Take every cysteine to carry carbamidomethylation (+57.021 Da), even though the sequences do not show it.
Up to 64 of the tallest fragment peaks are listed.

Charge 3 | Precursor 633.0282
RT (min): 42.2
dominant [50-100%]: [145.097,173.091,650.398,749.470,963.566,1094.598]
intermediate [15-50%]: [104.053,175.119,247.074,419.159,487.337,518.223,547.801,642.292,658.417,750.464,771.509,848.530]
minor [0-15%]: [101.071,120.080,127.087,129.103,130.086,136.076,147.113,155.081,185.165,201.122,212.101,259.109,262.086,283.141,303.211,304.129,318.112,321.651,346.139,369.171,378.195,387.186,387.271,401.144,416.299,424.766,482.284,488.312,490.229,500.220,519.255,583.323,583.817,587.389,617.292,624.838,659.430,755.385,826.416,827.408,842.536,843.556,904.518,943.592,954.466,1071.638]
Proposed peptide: RNENQLAQTALAVTLVR
Confidence in the match: 99%
Modified residues: none
Error: +4.6 ppm
Bond coverage: 11 of 16
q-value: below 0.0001
Residues whose order the peaks leave open: R1-Q5, L15-V16
Assignments:
- y1, 175.12
- y6, 658.42
- b5, 642.29
- y7, 771.51
- b7, 826.42
- immonium Q, 101.07
- y5, 587.39
- y4, 488.31
- b6, 755.39
- y9, 943.59
- y8, 842.54
- b9-H2O^2, 519.26
- y10, 1071.64
- b8, 954.47
- b5^2, 321.65
- y3, 387.27
- b6^2, 378.20

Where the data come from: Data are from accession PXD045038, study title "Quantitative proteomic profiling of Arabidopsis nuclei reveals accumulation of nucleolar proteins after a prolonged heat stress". Sample from Arabidopsis thaliana. Conditions of this sample: strain: Col-0; material: seedling nuclei; time: 15-day-old seedlings; medium: MS medium with 1% sucrose; extract: nuclear protein extract. Cleavage enzyme: trypsin. Analysis was carried out on Q Exactive Plus.